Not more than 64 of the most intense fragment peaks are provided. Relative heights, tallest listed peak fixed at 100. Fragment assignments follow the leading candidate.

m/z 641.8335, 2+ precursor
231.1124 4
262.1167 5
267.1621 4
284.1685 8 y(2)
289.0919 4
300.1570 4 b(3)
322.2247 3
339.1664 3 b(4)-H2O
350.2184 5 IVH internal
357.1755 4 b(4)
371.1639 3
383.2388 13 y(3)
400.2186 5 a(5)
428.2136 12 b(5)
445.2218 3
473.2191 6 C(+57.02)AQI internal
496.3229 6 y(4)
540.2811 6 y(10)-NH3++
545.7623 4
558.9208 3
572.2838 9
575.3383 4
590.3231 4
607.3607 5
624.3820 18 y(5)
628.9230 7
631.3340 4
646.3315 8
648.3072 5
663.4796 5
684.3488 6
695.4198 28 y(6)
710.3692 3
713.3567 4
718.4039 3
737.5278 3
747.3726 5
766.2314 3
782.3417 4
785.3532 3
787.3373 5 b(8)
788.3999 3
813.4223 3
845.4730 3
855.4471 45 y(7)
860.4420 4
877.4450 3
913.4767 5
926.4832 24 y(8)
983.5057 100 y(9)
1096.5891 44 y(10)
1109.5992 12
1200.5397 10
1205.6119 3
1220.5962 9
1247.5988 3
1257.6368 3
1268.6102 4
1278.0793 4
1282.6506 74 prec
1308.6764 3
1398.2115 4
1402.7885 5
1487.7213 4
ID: ADIGAC(+57.02)AQIVHK
Probability correct: 99%
Precursor mass error: +1.9 ppm | Cleavages seen: 9 of 11 | Protein's organism: Mus musculus | Neutral mass: 1281.652 Da | Cleavage: one end was not made by the enzyme | Order not shown by the fragments: A1-D2, H11-K12

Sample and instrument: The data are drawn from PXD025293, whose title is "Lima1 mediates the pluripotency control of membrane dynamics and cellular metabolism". Organism: Mus musculus. Enzyme used for proteolysis: trypsin. The mass spectrometer was timsTOF Pro. Fragment peaks have been charge-reduced to 1+ wherever their charge could be determined.